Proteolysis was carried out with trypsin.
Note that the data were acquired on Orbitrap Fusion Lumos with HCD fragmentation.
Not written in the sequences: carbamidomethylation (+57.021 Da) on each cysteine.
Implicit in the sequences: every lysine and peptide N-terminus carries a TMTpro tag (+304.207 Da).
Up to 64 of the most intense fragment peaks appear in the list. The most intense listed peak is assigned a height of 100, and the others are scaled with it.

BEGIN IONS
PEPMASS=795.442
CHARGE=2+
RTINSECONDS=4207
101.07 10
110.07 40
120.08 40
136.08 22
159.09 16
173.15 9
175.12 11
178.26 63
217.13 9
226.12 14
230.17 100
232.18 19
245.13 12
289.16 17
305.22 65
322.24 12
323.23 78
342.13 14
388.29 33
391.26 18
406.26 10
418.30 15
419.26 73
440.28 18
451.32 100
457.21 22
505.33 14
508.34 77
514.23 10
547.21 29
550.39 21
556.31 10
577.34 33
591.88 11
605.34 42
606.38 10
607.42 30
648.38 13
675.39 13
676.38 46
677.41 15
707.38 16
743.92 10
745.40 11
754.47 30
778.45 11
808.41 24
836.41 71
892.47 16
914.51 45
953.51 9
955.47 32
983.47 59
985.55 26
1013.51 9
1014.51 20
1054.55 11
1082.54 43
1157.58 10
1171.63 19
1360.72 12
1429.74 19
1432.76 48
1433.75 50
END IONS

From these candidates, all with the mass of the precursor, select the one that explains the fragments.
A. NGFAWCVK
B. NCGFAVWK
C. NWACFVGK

C. Compare the matched b and y ions: 4 for A, 3 for B and 13 for C.

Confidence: very strong
Identified fragments:
* 451.32 = y1
* 508.34 = y2
* 419.26 = b1
* 836.41 = b4
* 305.22 = cleaved tag
* 983.47 = b5
* 676.38 = b3
* 914.51 = y5
* 1082.54 = b6
* 605.34 = b2
* 120.08 = imm. F
* 577.34 = a2
* 955.47 = a5
* 607.42 = y3
* 754.47 = y4
* 985.55 = y6
* 808.41 = a4
* 1171.63 = y7
* 391.26 = a1
* 159.09 = imm. W
* 648.38 = a3
* 1054.55 = a6